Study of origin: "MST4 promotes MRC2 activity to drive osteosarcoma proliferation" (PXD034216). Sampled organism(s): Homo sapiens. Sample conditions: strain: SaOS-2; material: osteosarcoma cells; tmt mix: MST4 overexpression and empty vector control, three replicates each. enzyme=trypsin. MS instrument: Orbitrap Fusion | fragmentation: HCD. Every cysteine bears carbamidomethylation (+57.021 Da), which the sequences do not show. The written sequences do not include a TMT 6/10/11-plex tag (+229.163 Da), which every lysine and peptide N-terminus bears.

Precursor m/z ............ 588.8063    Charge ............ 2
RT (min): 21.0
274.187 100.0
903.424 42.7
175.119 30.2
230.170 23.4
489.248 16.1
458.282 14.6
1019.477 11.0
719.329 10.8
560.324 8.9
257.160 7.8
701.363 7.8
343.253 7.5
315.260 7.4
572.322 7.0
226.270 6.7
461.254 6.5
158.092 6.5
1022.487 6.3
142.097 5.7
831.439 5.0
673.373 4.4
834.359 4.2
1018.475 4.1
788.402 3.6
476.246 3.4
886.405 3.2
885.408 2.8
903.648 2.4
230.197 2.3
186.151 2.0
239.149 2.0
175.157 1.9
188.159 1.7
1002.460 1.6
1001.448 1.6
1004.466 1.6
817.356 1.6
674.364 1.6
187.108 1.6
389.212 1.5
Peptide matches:
- IDNESDVR | very strong, 99%
PTMs: only the fixed ones
Formula: C45[13C]4H82N13[15N]O19
Theoretical neutral mass: 1175.5985 Da
Mass error: -0.4 ppm
Explained intensity: 76%
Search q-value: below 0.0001
Neutral mass: 1175.598 Da
What each peak is:
* 158.092 = y1-NH3
* 175.119 = y1
* 230.170 = intact tag
* 257.160 = y2-NH3
* 274.187 = y2
* 315.260 = a1
* 343.253 = b1
* 389.212 = y3
* 458.282 = b2
* 476.246 = y4
* 572.322 = b3
* 673.373 = a4
* 701.363 = b4
* 719.329 = y6
* 788.402 = b5
* 834.359 = y7
* 885.408 = b6-H2O
* 886.405 = b6-NH3
* 903.424 = b6